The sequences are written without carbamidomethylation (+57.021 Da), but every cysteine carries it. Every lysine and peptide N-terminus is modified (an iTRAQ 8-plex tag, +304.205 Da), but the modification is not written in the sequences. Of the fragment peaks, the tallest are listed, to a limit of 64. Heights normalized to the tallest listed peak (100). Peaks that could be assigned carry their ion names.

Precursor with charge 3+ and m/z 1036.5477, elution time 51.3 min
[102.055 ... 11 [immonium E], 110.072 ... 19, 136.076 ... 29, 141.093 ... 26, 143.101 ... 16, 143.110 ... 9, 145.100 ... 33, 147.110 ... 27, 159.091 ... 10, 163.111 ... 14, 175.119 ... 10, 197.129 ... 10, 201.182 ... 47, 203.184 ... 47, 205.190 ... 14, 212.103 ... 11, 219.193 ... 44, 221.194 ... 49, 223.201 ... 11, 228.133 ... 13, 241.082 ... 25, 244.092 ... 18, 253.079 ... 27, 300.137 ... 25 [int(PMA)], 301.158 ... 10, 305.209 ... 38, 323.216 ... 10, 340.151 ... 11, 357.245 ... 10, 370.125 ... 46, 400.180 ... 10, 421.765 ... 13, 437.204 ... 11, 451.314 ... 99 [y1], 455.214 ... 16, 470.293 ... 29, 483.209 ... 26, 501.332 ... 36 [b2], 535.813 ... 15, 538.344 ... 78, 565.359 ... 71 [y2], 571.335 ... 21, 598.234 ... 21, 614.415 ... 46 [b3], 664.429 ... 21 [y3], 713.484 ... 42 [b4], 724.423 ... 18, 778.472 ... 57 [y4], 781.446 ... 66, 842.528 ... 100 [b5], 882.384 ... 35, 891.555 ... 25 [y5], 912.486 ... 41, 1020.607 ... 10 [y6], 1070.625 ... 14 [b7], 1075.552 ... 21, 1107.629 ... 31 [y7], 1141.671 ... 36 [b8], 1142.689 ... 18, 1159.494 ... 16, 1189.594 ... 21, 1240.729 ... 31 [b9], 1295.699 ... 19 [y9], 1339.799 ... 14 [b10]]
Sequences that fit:
  PVIVEPMAVVDDNEGMSEINVNK 99%
Modified residues: only the fixed ones
Formula: C120[13C]14H223N33[15N]2O44S2
Mass error: +2.3 ppm
Backbone bonds with an ion: 16 of 22
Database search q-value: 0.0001
Organism: Penaeus vannamei

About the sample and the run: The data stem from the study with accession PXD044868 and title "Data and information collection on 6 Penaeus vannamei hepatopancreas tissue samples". Source organism: Penaeus vannamei. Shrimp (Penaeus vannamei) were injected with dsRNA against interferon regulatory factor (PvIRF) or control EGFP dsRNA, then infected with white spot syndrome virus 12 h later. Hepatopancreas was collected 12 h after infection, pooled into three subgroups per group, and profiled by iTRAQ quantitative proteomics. Sample details: material: hepatopancreas; treatment: white spot syndrome virus infection; time: 12 h post infection. Digestion protease: trypsin. The measurements were made on Q Exactive HF.